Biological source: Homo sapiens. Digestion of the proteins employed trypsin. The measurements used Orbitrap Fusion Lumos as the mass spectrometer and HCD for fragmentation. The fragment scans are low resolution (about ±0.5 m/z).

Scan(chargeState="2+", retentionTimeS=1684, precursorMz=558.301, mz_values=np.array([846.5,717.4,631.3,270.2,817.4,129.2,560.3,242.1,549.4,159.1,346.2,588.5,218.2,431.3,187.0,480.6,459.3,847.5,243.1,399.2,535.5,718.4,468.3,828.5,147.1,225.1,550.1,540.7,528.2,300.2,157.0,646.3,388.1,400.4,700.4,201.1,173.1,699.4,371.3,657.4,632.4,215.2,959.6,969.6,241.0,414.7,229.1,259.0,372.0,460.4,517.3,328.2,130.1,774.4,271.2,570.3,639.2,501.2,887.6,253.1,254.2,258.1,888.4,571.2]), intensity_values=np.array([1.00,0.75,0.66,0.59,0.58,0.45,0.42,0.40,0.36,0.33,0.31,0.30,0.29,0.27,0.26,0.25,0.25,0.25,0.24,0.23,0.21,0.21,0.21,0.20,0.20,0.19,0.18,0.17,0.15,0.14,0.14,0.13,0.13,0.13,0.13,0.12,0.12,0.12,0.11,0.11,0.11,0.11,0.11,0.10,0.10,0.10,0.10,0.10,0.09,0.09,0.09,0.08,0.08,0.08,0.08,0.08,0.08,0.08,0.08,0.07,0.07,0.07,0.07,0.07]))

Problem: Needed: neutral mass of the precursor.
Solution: With 1.00728 as the proton mass, (m/z − 1.00728) × 2 = 1114.587 Da.

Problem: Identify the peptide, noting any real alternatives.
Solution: [+27.9949]-QLEEEIKAK - high, 90%

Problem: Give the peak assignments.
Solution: a1 or y1-18 at 129.2 | y1 at 147.1 | b1 at 157.0 | y2 at 218.2 | a2 at 242.1 | b2-17 at 253.1 | b2 at 270.2 | y3-18 at 328.2 | y3 at 346.2 | a3 at 371.3 | b3 at 399.2 | y4 at 459.3 | y4 M+1 at 460.4 | b4 at 528.2 | prec-18^2 at 549.4 | y5 at 588.5 | b5-18 at 639.2 | b5 at 657.4 | y6-17 at 700.4 | y6 at 717.4 | y6 M+1 at 718.4 | y7 at 846.5 | y7 M+1 at 847.5 | y8 at 959.6 | b8 at 969.6